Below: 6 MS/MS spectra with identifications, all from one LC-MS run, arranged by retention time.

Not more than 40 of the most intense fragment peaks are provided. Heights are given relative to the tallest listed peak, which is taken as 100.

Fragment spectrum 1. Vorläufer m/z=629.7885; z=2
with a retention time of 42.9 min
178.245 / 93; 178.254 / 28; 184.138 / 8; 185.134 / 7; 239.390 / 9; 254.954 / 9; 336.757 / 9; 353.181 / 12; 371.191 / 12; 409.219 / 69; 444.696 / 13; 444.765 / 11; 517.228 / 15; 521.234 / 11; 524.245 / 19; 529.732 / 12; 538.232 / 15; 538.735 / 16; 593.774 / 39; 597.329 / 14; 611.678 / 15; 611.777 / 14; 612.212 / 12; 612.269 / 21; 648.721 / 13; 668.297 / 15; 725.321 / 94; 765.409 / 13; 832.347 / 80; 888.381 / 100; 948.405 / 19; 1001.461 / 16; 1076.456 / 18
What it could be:
- QEIYGGSDSRF, probability 99%
Intensity explained: 56%; Bond coverage: 6 of 10; Source protein: Splicing factor 3B subunit 1 (SF3B1, O75533); Location: 41-51; Stretches of unproven order: Q1-E2, G6-S7, S9-F11
Peak identities: 353.181 (b3-18) | 371.191 (b3) | 409.219 (y3) | 444.696 (y8^2) | 517.228 (b4-17) | 524.245 (y4) | 538.735 (b10-17^2) | 668.297 (y6) | 725.321 (y7) | 832.347 (b8-18) | 888.381 (y8) | 1001.461 (y9) | 1076.456 (b10-17)

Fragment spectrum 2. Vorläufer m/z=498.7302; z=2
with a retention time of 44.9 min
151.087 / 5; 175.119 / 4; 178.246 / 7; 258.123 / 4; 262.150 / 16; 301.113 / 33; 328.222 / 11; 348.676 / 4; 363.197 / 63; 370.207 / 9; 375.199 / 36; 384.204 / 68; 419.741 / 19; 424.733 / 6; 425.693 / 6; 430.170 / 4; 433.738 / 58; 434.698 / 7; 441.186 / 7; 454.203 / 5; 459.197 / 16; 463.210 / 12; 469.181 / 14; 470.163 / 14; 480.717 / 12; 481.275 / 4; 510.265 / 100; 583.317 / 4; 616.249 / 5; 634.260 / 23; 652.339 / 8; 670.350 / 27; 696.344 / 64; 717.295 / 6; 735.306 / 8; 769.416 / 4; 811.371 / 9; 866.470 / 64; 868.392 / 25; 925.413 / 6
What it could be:
- AGGDWFTSR, probability 99%
Intensity explained: 52%; Bond coverage: 8 of 8; Source protein: Serine/threonine-protein phosphatase 2A 65 kDa regulatory subunit A alpha isoform (PPP2R1A, P30153); Location: 136-144; Stretches of unproven order: none
Peak identities: 175.119 (y1) | 262.150 (y2) | 301.113 (b4) | 348.676 (y5^2) | 363.197 (y3) | 425.693 (y7-18^2) | 434.698 (y7^2) | 454.203 (y8-18^2) | 463.210 (y8^2) | 469.181 (b5-18) | 510.265 (y4) | 616.249 (b6-18) | 634.260 (b6) | 696.344 (y5) | 717.295 (b7-18) | 735.306 (b7) | 811.371 (y6) | 868.392 (y7) | 925.413 (y8)
Probably co-isolated: RPITDSPVL, 2+, precursor 499.29. Ions: 328.222 (y3) | 583.317 (b5) | 670.350 (b6) | 866.470 (b8)

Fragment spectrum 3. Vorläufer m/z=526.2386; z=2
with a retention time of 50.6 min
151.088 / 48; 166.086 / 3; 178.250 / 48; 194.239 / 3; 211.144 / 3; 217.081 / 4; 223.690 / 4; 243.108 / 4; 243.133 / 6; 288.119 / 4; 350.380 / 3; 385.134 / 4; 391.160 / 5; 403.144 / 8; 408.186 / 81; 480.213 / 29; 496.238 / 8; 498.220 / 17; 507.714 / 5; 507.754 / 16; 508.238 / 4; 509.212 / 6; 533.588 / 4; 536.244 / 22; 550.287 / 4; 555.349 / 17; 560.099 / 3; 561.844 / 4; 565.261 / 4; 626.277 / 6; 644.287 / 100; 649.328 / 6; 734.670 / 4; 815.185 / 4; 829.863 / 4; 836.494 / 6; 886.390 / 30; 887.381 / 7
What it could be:
- SEADLQNQF, probability 99%
Intensity explained: 55%; Bond coverage: 6 of 8; Source protein: Nucleolar protein 8 (NOL8, Q76FK4); Location: 20-28; Stretches of unproven order: S1-E2, N7-Q8
Peak identities: 166.086 (y1) | 217.081 (b2) | 243.108 (int(QN)) | 288.119 (b3) | 385.134 (b4-18) | 391.160 (y3-17) | 403.144 (b4) | 408.186 (y3) | 498.220 (b5-18) | 536.244 (y4) | 626.277 (b6-18) | 644.287 (b6) | 649.328 (y5) | 886.390 (b8)

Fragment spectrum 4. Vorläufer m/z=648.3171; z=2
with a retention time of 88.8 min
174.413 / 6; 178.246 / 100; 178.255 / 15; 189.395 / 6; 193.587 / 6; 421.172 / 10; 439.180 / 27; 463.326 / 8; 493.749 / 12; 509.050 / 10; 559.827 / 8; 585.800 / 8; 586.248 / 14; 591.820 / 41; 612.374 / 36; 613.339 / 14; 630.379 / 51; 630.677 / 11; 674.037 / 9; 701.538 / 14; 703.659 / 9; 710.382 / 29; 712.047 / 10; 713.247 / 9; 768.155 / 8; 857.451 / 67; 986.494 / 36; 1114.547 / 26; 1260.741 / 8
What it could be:
- (pyro)-QEIRSLFEQY, probability 90%
Intensity explained: 36%; Bond coverage: 4 of 9; Stretches of unproven order: Q1-L6
Peak identities: 421.172 (y3-18) | 439.180 (y3) | 493.749 (b8^2) | 586.248 (y4) | 710.382 (b6) | 857.451 (b7) | 986.494 (b8) | 1114.547 (b9)

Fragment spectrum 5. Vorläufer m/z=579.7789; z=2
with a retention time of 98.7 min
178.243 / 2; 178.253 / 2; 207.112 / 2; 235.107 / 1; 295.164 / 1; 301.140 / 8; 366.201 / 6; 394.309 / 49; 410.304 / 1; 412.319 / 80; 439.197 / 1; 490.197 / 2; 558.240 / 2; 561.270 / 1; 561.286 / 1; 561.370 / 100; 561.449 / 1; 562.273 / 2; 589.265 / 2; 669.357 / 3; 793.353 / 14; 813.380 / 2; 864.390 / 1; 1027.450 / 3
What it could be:
- YYYVGFAYL, probability 90%
Intensity explained: 11%; Bond coverage: 5 of 8; Source protein: Eukaryotic translation initiation factor 3 subunit L (EIF3L, Q9Y262); Location: 316-324; Stretches of unproven order: G5-F6
Peak identities: 295.164 (y2) | 366.201 (y3) | 490.197 (b3) | 561.270 (a4) | 589.265 (b4) | 669.357 (y6) | 793.353 (b6) | 864.390 (b7) | 1027.450 (b8)

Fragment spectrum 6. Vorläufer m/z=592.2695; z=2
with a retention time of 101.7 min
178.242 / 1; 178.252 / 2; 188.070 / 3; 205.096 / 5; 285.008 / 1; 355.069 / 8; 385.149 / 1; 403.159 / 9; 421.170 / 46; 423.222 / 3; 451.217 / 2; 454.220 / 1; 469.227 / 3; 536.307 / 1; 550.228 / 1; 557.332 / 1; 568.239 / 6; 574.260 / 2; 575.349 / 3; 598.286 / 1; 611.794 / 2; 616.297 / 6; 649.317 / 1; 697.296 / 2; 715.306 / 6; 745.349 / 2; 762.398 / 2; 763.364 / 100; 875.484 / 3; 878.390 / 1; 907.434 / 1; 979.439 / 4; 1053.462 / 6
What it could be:
- EEPIFFDTW, probability 99%
Intensity explained: 83%; Bond coverage: 5 of 8; Source protein: Interleukin-1 beta (IL1B, P01584); Location: 100-108; Stretches of unproven order: E1-I4
Peak identities: 205.096 (y1) | 403.159 (y3-18) | 421.170 (y3) | 451.217 (b4-18) | 469.227 (b4) | 550.228 (y4-18) | 568.239 (y4) | 598.286 (b5-18) | 616.297 (b5) | 697.296 (y5-18) | 715.306 (y5) | 745.349 (b6-18) | 763.364 (b6) | 878.390 (b7) | 907.434 (y7-18) | 979.439 (b8)

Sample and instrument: Sample from Homo sapiens. HLA class I immunoaffinity purification with pan-HLA antibody W6/32 from CD34-enriched progenitor cells; peptides separated on 25 cm PepMap nano-LC column, 90 min gradient, Orbitrap Fusion Lumos, data-dependent top-speed CID, m/z 400–650. Sample conditions: material: CD34-enriched hematopoietic progenitor cells from mobilized blood; clinical group: benign (no hematological malignancy); extract: HLA class I peptides (W6/32 immunoaffinity); method: nano-LC-MS/MS, Orbitrap Fusion Lumos, CID, positive. Measurement was carried out with no protease digestion. Fragmented by CID.